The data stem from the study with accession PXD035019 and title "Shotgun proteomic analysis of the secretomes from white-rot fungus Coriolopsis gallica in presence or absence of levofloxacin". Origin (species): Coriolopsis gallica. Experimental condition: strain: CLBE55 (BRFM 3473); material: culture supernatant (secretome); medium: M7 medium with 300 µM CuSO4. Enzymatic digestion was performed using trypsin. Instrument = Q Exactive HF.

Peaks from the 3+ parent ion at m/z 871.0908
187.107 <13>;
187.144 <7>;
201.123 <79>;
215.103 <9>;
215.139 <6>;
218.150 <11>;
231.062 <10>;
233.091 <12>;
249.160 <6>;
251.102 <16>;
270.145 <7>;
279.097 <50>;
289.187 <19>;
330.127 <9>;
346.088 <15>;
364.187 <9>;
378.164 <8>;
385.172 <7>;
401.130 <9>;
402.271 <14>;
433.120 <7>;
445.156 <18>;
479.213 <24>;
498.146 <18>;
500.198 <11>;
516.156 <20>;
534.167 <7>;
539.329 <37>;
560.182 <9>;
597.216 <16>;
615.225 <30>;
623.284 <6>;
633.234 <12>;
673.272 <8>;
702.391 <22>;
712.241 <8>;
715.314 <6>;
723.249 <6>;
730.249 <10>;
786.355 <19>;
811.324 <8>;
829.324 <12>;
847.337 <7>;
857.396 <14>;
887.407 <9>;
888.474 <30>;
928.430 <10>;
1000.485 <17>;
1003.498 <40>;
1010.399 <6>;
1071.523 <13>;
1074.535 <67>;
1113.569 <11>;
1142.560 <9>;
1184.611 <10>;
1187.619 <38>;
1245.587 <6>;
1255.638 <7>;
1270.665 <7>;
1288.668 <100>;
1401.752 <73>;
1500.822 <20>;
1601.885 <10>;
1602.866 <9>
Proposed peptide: SLYDVDDDSTVITLADWYHLAAK
Match probability: 0.99
Runners-up: none close
Mods: none; Formula: C118H175N27O40; Precursor mass error: +0.6 ppm; Share of listed intensity explained: 67%; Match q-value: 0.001; Precursor neutral mass: 2610.251 Da; Residues the ladder does not order: S1-L2, V5-S9, A22-K23
Peak annotations:
1288.668 → y11+
201.123 → b2+
1401.752 → y12+
1074.535 → y9+
279.097 → YD internal
1003.498 → y8+
1187.619 → y10+
539.329 → y5+
888.474 → y7+
479.213 → b4+
702.391 → y6+
1500.822 → y13+
289.187 → y3+
445.156 → DVDD internal
251.102 → YD-CO internal
346.088 → DDD internal
402.271 → y4+
187.107 → DV-CO internal
218.150 → y2+
231.062 → DD internal
215.103 → DV internal
364.187 → b3+
330.127 → DVD internal
378.164 → YDV internal
1270.665 → y11-H2O+
433.120 → DDDS internal
187.144 → IT-CO internal
215.139 → IT internal
1010.399 → b9+